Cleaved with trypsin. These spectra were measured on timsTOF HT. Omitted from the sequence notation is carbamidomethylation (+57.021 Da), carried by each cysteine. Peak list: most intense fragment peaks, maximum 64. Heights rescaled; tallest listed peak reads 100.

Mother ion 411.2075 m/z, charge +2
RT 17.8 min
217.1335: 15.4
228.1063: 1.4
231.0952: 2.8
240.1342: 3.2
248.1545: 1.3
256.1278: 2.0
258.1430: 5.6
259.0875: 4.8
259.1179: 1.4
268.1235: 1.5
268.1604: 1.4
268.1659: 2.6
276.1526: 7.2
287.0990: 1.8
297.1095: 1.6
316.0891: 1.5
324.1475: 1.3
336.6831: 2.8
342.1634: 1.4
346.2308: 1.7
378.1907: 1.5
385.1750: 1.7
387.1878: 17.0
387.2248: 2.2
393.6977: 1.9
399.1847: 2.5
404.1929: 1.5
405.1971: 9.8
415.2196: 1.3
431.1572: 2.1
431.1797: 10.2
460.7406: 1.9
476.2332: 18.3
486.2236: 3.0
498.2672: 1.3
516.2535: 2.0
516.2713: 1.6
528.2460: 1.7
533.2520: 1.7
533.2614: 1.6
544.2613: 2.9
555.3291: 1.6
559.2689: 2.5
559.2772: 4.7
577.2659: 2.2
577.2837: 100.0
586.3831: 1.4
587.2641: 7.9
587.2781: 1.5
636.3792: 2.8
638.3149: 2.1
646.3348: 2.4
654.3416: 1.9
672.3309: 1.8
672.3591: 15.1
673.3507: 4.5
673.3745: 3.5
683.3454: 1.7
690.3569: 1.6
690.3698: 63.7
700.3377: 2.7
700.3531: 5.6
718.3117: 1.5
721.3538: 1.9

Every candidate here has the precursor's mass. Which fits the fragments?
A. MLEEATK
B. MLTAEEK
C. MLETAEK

B, sequence MLTAEEK.

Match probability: 0.99
Peak annotations: {"a2": 217.1335, "y2-18": 258.1430, "y2": 276.1526, "y6-18^2+": 336.6831, "y3-18": 387.1878, "y3": 405.1971, "LTAE internal": 415.2196, "TAEE internal": 431.1797, "y4": 476.2332, "b5-18": 528.2460, "y5-18": 559.2689, "y5": 577.2837, "y6-18": 672.3591, "y6-17": 673.3507, "y6": 690.3698}